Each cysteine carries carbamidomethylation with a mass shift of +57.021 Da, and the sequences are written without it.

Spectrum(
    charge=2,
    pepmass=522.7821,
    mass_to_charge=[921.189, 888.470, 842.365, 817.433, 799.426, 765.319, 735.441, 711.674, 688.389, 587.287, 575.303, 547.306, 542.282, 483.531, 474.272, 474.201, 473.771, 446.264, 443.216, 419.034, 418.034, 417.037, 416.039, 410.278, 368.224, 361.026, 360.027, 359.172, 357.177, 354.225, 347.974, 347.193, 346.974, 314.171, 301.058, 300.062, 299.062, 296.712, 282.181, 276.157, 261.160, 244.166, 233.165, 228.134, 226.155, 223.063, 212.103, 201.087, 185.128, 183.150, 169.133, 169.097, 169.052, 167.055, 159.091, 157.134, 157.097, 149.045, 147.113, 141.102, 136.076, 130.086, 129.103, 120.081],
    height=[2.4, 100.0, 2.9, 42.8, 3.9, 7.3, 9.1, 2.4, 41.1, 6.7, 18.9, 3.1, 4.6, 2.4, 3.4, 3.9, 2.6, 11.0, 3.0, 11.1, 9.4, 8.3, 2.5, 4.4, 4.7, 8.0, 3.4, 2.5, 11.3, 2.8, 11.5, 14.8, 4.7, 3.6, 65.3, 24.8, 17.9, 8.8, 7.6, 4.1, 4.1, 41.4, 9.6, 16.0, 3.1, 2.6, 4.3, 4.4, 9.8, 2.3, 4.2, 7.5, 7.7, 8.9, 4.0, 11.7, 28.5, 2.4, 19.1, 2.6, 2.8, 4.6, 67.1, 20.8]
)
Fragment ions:
- a1, 129.103
- y1-NH3, 130.086
- y1, 147.113
- b1, 157.097
- int(AE), 201.087
- b2, 228.134
- y2, 276.157
- int(AEL), 314.171
- y3, 347.193
- b3, 357.177
- int(AELE), 443.216
- y4, 446.264
- y5, 575.303
- y6, 688.389
- y7-H2O, 799.426
- y7, 817.433
- y8, 888.470
What it could be:
1) (carb)-IAELEVAEK	80%
2) another sequence or form	20%
Measured neutral mass: 1043.550 Da

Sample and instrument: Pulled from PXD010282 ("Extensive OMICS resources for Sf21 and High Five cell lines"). Species listed for the study: Spodoptera frugiperda and Trichoplusia ni. Digested with trypsin. Fragment peaks have been charge-reduced to 1+ wherever their charge could be determined.